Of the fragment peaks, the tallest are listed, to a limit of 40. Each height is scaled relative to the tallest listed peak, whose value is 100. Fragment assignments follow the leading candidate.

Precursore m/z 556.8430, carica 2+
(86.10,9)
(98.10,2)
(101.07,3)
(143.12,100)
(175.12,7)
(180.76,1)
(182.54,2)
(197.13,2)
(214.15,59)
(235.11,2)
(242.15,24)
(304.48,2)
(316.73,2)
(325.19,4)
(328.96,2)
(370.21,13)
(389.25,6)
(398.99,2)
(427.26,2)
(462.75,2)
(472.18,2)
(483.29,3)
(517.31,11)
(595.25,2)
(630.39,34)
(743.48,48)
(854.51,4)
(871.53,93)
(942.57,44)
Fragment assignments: y(1) at 175.12, y(3) at 389.25, y(4) at 517.31, y(5) at 630.39, y(6) at 743.48, y(7) at 871.53, y(8) at 942.57, b(2) at 242.15, b(3) at 370.21, b(4) at 483.29, y(7)-NH3 at 854.51, y(7)-H2O 2+ at 427.26, a(1) at 143.12, a(2) at 214.15, immonium L/I at 86.10, immonium Q at 101.07
Best match: (+57.02)-LAQLLQTLR (medium)

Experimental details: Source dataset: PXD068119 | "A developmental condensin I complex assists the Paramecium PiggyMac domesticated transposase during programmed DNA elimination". Sample origin: Paramecium tetraurelia. Cleaved with trypsin. Acquisition was done on timsTOF Pro 2.